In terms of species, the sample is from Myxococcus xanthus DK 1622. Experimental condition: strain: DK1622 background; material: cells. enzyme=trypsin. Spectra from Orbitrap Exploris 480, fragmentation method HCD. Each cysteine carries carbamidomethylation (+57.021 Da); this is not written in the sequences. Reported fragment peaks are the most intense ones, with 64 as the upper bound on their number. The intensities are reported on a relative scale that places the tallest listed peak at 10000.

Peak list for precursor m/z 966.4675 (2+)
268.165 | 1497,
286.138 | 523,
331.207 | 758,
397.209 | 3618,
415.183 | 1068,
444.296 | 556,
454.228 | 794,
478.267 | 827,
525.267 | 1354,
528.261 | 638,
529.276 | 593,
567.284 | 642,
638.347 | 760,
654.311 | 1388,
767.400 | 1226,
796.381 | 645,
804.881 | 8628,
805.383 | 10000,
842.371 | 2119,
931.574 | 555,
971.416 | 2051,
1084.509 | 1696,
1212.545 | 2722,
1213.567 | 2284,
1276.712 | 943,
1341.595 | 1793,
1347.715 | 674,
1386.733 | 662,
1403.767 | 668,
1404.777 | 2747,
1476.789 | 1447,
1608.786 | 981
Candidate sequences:
  [Gln->pyro-Glu]-QIVPGLEGALEGMSFGESK | high, 90%
Mods: cyclisation to pyroglutamate on the N-terminus | Theoretical neutral mass: 1930.9346 Da | Matched intensity: 72% | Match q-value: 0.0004 | From protein: Peptidyl-prolyl cis-trans isomerase (slyD, Q1D9P9) | Location: 40-58 | Precursor neutral mass: 1930.920 Da | Order not shown by the fragments: Q1-V3, P4-G5, G8-A9, G12-M13, F15-K19
Peak assignments: 268.165: int PGL, 397.209: int PGLE, 454.228: int PGLEG, 478.267: b5, 525.267: int PGLEGA, 567.284: y5, 654.311: y6, 796.381: y16-NH3++, 804.881: y16++, 805.383: y16++ M+1, 842.371: y8, 971.416: y9, 1084.509: y10, 1212.545: y12, 1341.595: y13, 1608.786: y16